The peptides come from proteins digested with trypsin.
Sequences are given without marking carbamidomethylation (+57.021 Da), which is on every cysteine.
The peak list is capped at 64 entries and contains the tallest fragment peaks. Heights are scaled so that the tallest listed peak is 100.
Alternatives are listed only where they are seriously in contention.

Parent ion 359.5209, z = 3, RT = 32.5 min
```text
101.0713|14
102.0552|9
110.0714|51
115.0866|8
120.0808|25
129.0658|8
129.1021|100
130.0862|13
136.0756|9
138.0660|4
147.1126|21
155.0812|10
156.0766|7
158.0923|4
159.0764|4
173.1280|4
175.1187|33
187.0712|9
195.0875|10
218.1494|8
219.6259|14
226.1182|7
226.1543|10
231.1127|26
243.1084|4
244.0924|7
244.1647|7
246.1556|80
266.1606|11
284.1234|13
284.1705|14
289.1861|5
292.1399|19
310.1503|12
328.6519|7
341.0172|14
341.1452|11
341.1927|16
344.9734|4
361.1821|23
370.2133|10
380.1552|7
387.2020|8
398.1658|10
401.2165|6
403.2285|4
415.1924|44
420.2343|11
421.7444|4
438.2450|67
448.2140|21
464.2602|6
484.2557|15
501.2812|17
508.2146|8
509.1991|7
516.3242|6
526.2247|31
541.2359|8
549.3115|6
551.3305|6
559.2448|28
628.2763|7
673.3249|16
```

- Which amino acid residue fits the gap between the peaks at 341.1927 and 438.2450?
  It works out to 97.0523, which fits proline (P) (residue mass 97.0528).

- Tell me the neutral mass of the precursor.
  1075.541 Da, where the mass equals 3 times (m/z − 1.00728).

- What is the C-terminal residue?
  Lysine, symbol K.

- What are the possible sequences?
  PGEGGQLPGHK, probability 99%

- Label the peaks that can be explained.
    129.1021 y1-H2O
  438.2450 y4
  110.0714 immonium H
  526.2247 b6
  147.1126 y1
  292.1399 PGH internal
  341.1927 y3
  284.1705 y2
  219.6259 y4++
  101.0713 immonium Q
  284.1234 b3
  130.0862 y1-NH3
  420.2343 y4-H2O
  266.1606 y2-H2O
  341.1452 b4
  155.0812 b2
  398.1658 b5
  102.0552 immonium E
  508.2146 b6-H2O
  509.1991 b6-NH3
  244.0924 GEG internal
  380.1552 b5-H2O
  551.3305 y5
  243.1084 GGQ internal

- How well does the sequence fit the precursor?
  We calculate m/z 359.5210, so the error is -0.2 ppm.